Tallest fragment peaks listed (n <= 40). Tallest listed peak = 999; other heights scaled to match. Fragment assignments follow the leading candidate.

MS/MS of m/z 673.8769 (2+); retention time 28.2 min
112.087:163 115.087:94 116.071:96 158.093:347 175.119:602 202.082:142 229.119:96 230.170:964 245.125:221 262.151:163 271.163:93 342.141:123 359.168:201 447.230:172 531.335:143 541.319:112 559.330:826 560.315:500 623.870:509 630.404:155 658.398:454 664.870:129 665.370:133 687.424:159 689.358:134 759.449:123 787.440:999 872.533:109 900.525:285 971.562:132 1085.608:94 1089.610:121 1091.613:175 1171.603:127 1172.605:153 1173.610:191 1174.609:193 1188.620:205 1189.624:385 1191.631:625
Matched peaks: {"175.12": "y1 +R", "262.15": "y2 +S", "447.23": "y4 +AN", "560.32": "y5 +I", "689.36": "y6 +E", "559.33": "b2 +(tmt)-TK(succ)", "658.40": "b3 +V", "787.44": "b4 +E", "900.53": "b5 +I", "971.56": "b6 +A", "1085.61": "b7 +N", "158.09": "y1-NH3", "245.13": "y2-NH3", "359.17": "y3-NH3", "541.32": "b2-H2O", "531.34": "a2", "630.40": "a3", "759.45": "a4", "872.53": "a5", "664.87": "p-H2O++", "665.37": "p-NH3++", "202.08": "internal-NS", "229.12": "internal-VE", "112.09": "imm. R-NH3", "230.17": "whole tag"}
Peptide call: (tmt)-TK(succ)VEIANSR [good]
Mods: a TMT 6/10/11-plex tag on the N-terminus and succinylation on K2
Theoretical neutral mass: 1345.7404 Da
Backbone bonds with an ion: 7 of 8
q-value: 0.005
Protein's organism: Mus musculus
Neutral mass: 1345.739 Da
Residues whose order the peaks leave open: T1-K2

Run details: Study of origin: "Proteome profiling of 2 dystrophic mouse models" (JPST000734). Biological source: Mus musculus. Experimental condition: strain: C57BL/6 background; material: tibialis anterior muscle; health: mixed: healthy and Duchenne muscular dystrophy models; multiplexed genotypes: wild type, mdx, mdx52 (3 mice each); fraction: IEF fraction 48. Protease for the digest: trypsin. Fragmentation: HCD; instrument: Q Exactive.